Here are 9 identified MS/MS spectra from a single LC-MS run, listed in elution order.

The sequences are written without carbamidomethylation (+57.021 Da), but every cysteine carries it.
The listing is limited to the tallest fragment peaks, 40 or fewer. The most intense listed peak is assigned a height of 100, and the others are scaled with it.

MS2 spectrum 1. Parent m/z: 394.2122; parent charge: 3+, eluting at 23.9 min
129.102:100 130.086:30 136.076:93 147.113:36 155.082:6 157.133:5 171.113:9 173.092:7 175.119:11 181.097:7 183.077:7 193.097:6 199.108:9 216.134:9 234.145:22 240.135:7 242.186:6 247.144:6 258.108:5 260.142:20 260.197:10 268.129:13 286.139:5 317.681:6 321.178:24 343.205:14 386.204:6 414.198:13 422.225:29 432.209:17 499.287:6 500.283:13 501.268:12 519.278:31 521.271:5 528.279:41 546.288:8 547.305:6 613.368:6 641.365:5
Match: LKEAGYPTSSK
ID confidence: 99%
Modified residues: none; Monoisotopic mass: 1179.6136 Da; Matched intensity: 70%; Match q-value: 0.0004
Fragment assignments:
129.102 100 y1-H2O
130.086 30 y1-NH3
136.076 93 Imm-Y
147.113 36 y1
155.082 6 none
157.133 5 none
171.113 9 int PT-CO
173.092 7 none
175.119 11 none
181.097 7 int PT-H2O
183.077 7 none
193.097 6 none
199.108 9 int PT
216.134 9 y2-H2O
234.145 22 y2
240.135 7 none
242.186 6 b2
247.144 6 none
258.108 5 int EAG
260.142 20 y5^2+
260.197 10 none
268.129 13 int PTS-H2O
286.139 5 int PTS
317.681 6 none
321.178 24 y3
343.205 14 none
386.204 6 int KEAG
414.198 13 none
422.225 29 y4
432.209 17 none
499.287 6 b5
500.283 13 none
501.268 12 y5-H2O
519.278 31 y5
521.271 5 none
528.279 41 none
546.288 8 none
547.305 6 none
613.368 6 none
641.365 5 none

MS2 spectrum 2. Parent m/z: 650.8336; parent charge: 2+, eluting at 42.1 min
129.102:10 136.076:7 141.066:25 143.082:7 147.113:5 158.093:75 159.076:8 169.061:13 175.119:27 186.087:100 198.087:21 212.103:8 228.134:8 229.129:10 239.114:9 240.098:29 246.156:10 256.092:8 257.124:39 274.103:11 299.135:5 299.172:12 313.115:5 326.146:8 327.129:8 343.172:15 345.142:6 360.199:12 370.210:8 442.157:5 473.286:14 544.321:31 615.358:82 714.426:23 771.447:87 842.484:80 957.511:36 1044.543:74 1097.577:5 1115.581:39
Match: NAASDAGVAALNAR
ID confidence: 99%
Modified residues: none; Monoisotopic mass: 1299.6531 Da; Matched intensity: 94%; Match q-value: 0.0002
Fragment assignments:
129.102 10 none
136.076 7 none
141.066 25 int AS-H2O
143.082 7 int AA
147.113 5 none
158.093 75 a2
159.076 8 int AS
169.061 13 b2-NH3
175.119 27 y1
186.087 100 b2
198.087 21 none
212.103 8 none
228.134 8 int LN
229.129 10 a3
239.114 9 b3-H2O
240.098 29 b3-NH3
246.156 10 y2
256.092 8 int ASD-H2O
257.124 39 b3
274.103 11 int ASD
299.135 5 none
299.172 12 int ALN
313.115 5 none
326.146 8 b4-H2O
327.129 8 b4-NH3
343.172 15 y3-NH3
345.142 6 int AASD
360.199 12 y3
370.210 8 int AALN
442.157 5 b5-NH3
473.286 14 y4
544.321 31 y5
615.358 82 y6
714.426 23 y7
771.447 87 y8
842.484 80 y9
957.511 36 y10
1044.543 74 y11
1097.577 5 y12-H2O
1115.581 39 y12

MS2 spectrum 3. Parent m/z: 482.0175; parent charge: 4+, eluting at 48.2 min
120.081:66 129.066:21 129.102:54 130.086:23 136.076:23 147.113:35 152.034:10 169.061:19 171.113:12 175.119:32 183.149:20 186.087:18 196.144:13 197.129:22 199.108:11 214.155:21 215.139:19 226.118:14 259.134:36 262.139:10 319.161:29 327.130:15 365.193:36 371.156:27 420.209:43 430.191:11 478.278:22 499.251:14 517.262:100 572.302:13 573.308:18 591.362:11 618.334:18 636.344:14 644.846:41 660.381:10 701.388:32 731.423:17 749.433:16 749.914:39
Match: GQQIPLTERDEELIKR
ID confidence: 90%
Modified residues: none; Monoisotopic mass: 1924.0378 Da; Matched intensity: 18%; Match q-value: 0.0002
Fragment assignments:
120.081 66 none
129.066 21 none
129.102 54 none
130.086 23 none
136.076 23 none
147.113 35 none
152.034 10 none
169.061 19 b2-NH3
171.113 12 none
175.119 32 y1
183.149 20 none
186.087 18 b2
196.144 13 none
197.129 22 none
199.108 11 none
214.155 21 none
215.139 19 none
226.118 14 none
259.134 36 none
262.139 10 none
319.161 29 none
327.130 15 none
365.193 36 none
371.156 27 none
420.209 43 none
430.191 11 none
478.278 22 none
499.251 14 none
517.262 100 none
572.302 13 none
573.308 18 none
591.362 11 none
618.334 18 none
636.344 14 none
644.846 41 y10^2+
660.381 10 none
701.388 32 y11^2+
731.423 17 none
749.433 16 none
749.914 39 y12^2+

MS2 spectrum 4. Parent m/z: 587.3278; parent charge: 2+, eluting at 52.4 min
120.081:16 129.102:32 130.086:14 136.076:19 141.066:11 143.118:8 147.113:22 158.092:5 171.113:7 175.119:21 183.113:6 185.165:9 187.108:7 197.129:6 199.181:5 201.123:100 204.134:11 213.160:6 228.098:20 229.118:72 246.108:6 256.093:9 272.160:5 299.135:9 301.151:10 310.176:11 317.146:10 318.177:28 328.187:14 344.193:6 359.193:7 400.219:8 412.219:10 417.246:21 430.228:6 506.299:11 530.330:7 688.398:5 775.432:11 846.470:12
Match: DLVASSAIVNGK
ID confidence: 99%
Modified residues: none; Monoisotopic mass: 1172.6401 Da; Matched intensity: 77%; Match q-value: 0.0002
Fragment assignments:
120.081 16 none
129.102 32 y1-H2O
130.086 14 y1-NH3
136.076 19 none
141.066 11 none
143.118 8 int VA-CO
147.113 22 y1
158.092 5 none
171.113 7 int VA
175.119 21 none
183.113 6 none
185.165 9 int LV-CO
187.108 7 y2-NH3
197.129 6 none
199.181 5 none
201.123 100 a2
204.134 11 y2
213.160 6 int LV
228.098 20 int ASS-H2O
229.118 72 b2
246.108 6 int ASS
256.093 9 none
272.160 5 int SAI
299.135 9 none
301.151 10 y3-NH3
310.176 11 b3-H2O
317.146 10 int ASSA
318.177 28 y3
328.187 14 b3
344.193 6 none
359.193 7 int SSAI
400.219 8 y4-NH3
412.219 10 none
417.246 21 y4
430.228 6 none
506.299 11 none
530.330 7 y5
688.398 5 y7
775.432 11 y8
846.470 12 y9

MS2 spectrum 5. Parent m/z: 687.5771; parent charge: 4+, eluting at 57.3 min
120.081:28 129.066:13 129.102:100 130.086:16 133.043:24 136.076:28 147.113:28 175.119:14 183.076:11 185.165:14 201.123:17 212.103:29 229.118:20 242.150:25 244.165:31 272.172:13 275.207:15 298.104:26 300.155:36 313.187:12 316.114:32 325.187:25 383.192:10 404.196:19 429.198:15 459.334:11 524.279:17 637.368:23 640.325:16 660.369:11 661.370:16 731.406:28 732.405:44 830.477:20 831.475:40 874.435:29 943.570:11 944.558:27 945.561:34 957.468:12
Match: LQAPNLVECSGCGNLIM[+15.9949]PHHVCPK
ID confidence: 90%
Modified residues: oxidation on M17; Monoisotopic mass: 2746.2812 Da; Matched intensity: 40%; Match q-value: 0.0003
Fragment assignments:
120.081 28 none
129.066 13 none
129.102 100 y1-H2O
130.086 16 y1-NH3
133.043 24 Imm-C(cam)
136.076 28 none
147.113 28 y1
175.119 14 none
183.076 11 none
185.165 14 none
201.123 17 none
212.103 29 none
229.118 20 none
242.150 25 b2
244.165 31 y2
272.172 13 none
275.207 15 none
298.104 26 none
300.155 36 none
313.187 12 b3
316.114 32 none
325.187 25 int PNL
383.192 10 none
404.196 19 y3
429.198 15 none
459.334 11 none
524.279 17 b5
637.368 23 b6
640.325 16 y5
660.369 11 none
661.370 16 none
731.406 28 none
732.405 44 none
830.477 20 none
831.475 40 none
874.435 29 y7
943.570 11 none
944.558 27 none
945.561 34 none
957.468 12 y8-CH4SO

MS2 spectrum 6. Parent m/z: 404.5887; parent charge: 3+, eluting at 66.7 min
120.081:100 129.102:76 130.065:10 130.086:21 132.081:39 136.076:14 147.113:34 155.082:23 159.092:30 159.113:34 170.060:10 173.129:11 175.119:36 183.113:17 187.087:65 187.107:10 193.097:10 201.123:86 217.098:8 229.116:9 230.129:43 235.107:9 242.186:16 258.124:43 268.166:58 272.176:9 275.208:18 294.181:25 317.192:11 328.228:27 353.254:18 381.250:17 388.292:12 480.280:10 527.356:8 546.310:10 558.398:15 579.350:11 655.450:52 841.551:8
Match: AWISVPGIIKK
ID confidence: 99%
Modified residues: none; Monoisotopic mass: 1210.7438 Da; Matched intensity: 43%; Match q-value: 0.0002
Fragment assignments:
120.081 100 none
129.102 76 y1-H2O
130.065 10 none
130.086 21 y1-NH3
132.081 39 none
136.076 14 none
147.113 34 y1
155.082 23 none
159.092 30 Imm-W
159.113 34 none
170.060 10 none
173.129 11 none
175.119 36 none
183.113 17 none
187.087 65 none
187.107 10 none
193.097 10 none
201.123 86 none
217.098 8 none
229.116 9 none
230.129 43 a2
235.107 9 none
242.186 16 none
258.124 43 b2
268.166 58 int PGI
272.176 9 none
275.208 18 y2
294.181 25 none
317.192 11 none
328.228 27 y6^2+
353.254 18 none
381.250 17 int PGII
388.292 12 y3
480.280 10 none
527.356 8 none
546.310 10 none
558.398 15 y5
579.350 11 none
655.450 52 y6
841.551 8 y8

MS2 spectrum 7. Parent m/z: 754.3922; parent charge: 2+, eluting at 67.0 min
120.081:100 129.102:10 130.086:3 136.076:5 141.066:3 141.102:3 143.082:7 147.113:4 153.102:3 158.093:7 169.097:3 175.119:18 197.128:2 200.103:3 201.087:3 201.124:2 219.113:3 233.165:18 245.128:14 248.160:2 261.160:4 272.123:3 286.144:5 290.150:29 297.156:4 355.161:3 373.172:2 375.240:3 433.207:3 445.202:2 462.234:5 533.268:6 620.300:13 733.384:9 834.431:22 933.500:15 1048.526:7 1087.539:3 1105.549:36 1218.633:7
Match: AAFIGDVTLSASAER
ID confidence: 99%
Modified residues: none; Monoisotopic mass: 1506.7678 Da; Matched intensity: 82%; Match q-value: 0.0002
Fragment assignments:
120.081 100 Imm-F
129.102 10 none
130.086 3 none
136.076 5 none
141.066 3 none
141.102 3 none
143.082 7 b2
147.113 4 none
153.102 3 none
158.093 7 y1-NH3
169.097 3 none
175.119 18 y1
197.128 2 none
200.103 3 none
201.087 3 int AE
201.124 2 int VT
219.113 3 int AF
233.165 18 int FI-CO
245.128 14 none
248.160 2 none
261.160 4 int FI
272.123 3 int GDV
286.144 5 none
290.150 29 b3
297.156 4 none
355.161 3 none
373.172 2 int GDVT
375.240 3 none
433.207 3 int FIGD
445.202 2 y4-NH3
462.234 5 y4
533.268 6 y5
620.300 13 y6
733.384 9 y7
834.431 22 y8
933.500 15 y9
1048.526 7 y10
1087.539 3 y11-H2O
1105.549 36 y11
1218.633 7 y12

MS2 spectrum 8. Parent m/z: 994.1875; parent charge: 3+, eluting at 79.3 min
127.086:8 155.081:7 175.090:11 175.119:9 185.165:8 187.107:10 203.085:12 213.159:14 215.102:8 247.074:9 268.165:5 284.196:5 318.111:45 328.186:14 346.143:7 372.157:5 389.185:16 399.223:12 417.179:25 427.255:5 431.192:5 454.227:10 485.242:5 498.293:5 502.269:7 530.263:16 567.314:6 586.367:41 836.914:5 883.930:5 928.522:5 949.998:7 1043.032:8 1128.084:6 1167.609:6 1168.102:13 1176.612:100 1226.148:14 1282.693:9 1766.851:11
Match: AMDVLVPGLGEIIGGSEREENLDILQGR
ID confidence: 90%
Modified residues: none; Monoisotopic mass: 2979.5335 Da; Matched intensity: 91%; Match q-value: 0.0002
Fragment assignments:
127.086 8 int PG-CO
155.081 7 int PG
175.090 11 a2
175.119 9 y1
185.165 8 int VL-CO
187.107 10 int DV-CO
203.085 12 b2
213.159 14 int VL
215.102 8 int DV
247.074 9 int MD
268.165 5 int PGL
284.196 5 int IIG
318.111 45 b3
328.186 14 int DVL
346.143 7 int MDV
372.157 5 none
389.185 16 a4
399.223 12 none
417.179 25 b4
427.255 5 int DVLV
431.192 5 none
454.227 10 int PGLGE
485.242 5 none
498.293 5 none
502.269 7 a5
530.263 16 b5
567.314 6 int PGLGEI
586.367 41 y5
836.914 5 y15^2+
883.930 5 none
928.522 5 y8
949.998 7 y17^2+
1043.032 8 y19^2+
1128.084 6 y21^2+
1167.609 6 y22-H2O^2+
1168.102 13 y22-NH3^2+
1176.612 100 y22^2+
1226.148 14 y23^2+
1282.693 9 y24^2+
1766.851 11 none

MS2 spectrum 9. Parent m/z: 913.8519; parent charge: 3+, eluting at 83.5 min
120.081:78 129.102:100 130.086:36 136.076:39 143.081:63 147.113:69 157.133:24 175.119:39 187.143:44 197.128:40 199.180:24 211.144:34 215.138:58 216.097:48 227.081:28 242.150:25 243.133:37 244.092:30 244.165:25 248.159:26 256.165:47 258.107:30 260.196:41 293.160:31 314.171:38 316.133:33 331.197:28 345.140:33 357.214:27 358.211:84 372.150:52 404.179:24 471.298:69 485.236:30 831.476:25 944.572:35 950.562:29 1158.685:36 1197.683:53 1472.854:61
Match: AALTNEQIIEAIGEKTILELSELIK
ID confidence: 90%
Modified residues: none; Monoisotopic mass: 2738.5317 Da; Matched intensity: 45%; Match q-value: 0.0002
Fragment assignments:
120.081 78 none
129.102 100 y1-H2O
130.086 36 y1-NH3
136.076 39 none
143.081 63 b2
147.113 69 y1
157.133 24 none
175.119 39 none
187.143 44 y3^2+
197.128 40 none
199.180 24 none
211.144 34 none
215.138 58 none
216.097 48 none
227.081 28 none
242.150 25 int AIG
243.133 37 none
244.092 30 none
244.165 25 none
248.159 26 none
256.165 47 b3
258.107 30 none
260.196 41 y2
293.160 31 none
314.171 38 int IEA
316.133 33 none
331.197 28 none
345.140 33 int TNE
357.214 27 b4
358.211 84 none
372.150 52 int NEQ
404.179 24 none
471.298 69 none
485.236 30 int NEQI
831.476 25 y7
944.572 35 y8
950.562 29 none
1158.685 36 y10
1197.683 53 none
1472.854 61 y13

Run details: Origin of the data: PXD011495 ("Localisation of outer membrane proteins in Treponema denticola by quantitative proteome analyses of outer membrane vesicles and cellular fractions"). In terms of species, the sample is from Treponema denticola ATCC 35405. The proteins had been digested by trypsin. Run on Q Exactive.